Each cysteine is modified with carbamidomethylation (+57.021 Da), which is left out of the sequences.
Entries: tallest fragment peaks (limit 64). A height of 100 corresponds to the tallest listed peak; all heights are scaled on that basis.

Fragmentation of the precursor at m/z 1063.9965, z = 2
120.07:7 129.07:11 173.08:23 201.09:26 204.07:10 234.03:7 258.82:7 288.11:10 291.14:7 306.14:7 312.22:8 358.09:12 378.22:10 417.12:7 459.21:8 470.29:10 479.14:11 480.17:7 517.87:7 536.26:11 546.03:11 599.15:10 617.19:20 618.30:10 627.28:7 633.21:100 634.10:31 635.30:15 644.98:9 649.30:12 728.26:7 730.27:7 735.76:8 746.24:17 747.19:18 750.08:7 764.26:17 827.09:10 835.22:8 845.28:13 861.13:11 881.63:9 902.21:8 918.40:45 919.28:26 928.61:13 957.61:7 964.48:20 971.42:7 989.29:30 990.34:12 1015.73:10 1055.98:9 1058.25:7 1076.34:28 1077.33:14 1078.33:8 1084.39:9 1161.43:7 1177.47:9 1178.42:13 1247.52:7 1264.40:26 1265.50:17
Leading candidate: TVFGTEEVSTSAGNNPGTSGSK - firm
Modifications: none; Formula: C87H139N25O37; Theoretical neutral mass: 2125.9764 Da; Explained intensity: 66%; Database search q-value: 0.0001
Marked peaks: 234.03 [y2+] | 291.14 [y3+] | 378.22 [y4+] | 479.14 [y5+] | 536.26 [y6+] | 633.21 [y7+] | 747.19 [y8+] | 861.13 [y9+] | 918.40 [y10+] | 989.29 [y11+] | 1076.34 [y12+] | 1177.47 [y13+] | 1264.40 [y14+] | 201.09 [b2+] | 764.26 [b7+] | 129.07 [y1-H2O+] | 730.27 [y8-NH3+] | 971.42 [y11-H2O+] | 1058.25 [y12-H2O+] | 1247.52 [y14-NH3+] | 617.19 [b6-H2O+] | 746.24 [b7-H2O+] | 845.28 [b8-H2O+] | 173.08 [a2+] | 835.22 [a8+] | 120.07 [immonium F] | 618.30 [b6-H2O+ 13C] | 634.10 [y7+ 13C] | 919.28 [y10+ 13C] | 990.34 [y11+ 13C] | 1077.33 [y12+ 13C] | 1265.50 [y14+ 13C]

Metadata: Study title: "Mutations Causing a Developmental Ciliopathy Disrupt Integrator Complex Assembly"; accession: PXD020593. The study covers Drosophila melanogaster and Homo sapiens. Recorded for this sample: strain: S2. Digestion: trypsin. Analysis was carried out on Orbitrap Fusion. Fragment tolerance: 0.5 m/z.